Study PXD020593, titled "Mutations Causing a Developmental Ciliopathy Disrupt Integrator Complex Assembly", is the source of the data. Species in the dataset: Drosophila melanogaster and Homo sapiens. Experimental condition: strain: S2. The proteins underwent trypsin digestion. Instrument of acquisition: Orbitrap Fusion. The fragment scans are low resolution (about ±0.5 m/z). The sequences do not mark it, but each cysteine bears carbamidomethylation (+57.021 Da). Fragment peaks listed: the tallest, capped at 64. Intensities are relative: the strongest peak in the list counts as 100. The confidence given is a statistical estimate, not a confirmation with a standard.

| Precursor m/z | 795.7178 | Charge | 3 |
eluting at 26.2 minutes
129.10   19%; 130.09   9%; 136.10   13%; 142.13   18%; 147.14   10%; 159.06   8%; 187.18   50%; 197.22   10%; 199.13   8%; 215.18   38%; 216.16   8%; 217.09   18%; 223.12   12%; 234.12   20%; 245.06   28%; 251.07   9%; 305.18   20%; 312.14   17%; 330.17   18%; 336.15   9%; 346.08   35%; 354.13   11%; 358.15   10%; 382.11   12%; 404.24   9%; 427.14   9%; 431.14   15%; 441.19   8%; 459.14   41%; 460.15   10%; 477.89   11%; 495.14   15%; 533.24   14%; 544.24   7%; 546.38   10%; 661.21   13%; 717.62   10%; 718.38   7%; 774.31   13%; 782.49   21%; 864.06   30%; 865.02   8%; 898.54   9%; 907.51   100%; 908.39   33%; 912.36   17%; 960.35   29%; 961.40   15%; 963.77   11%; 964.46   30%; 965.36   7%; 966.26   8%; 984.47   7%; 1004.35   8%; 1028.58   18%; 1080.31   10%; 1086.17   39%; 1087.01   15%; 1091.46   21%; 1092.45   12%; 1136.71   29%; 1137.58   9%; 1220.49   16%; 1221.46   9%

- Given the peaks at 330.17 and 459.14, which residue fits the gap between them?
  The distance between the peaks is 128.97, which fits the residue mass of glutamate (E), 129.04.

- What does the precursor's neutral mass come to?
  A neutral mass of 2384.132 Da follows from (m/z − 1.00728) × 3.

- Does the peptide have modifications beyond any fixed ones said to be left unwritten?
  No modifications to list.

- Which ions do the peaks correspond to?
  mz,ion
907.51,y16^2
187.18,a2
459.14,b4
1086.17,y19^2
215.18,b2
964.46,y17^2
864.06,y15^2
1136.71,y20^2
960.35,y9
782.49,y14^2
1091.46,y10
305.18,y3
234.12,y2
129.10,y1-H2O
217.09,y2-NH3
330.17,b3
1028.58,y18^2
312.14,b3-H2O
1220.49,y11
961.40,y9 M+1
431.14,a4
533.24,y5
774.31,y7
661.21,y6
136.10,imm(Y)
1092.45,y10 M+1
147.14,y1
460.15,b4 M+1
546.38,y10^2
404.24,y4
1221.46,y11 M+1
898.54,y16-H2O^2
441.19,b4-H2O
544.24,a5

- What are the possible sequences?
  1. ITDEISYEDVEMGELKEVASK: 0.99

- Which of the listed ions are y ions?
  y1, y2, y3, y4, y5, y6, y7, y9, y10, y11, y14, y15, y16, y17, y18, y19 and y20.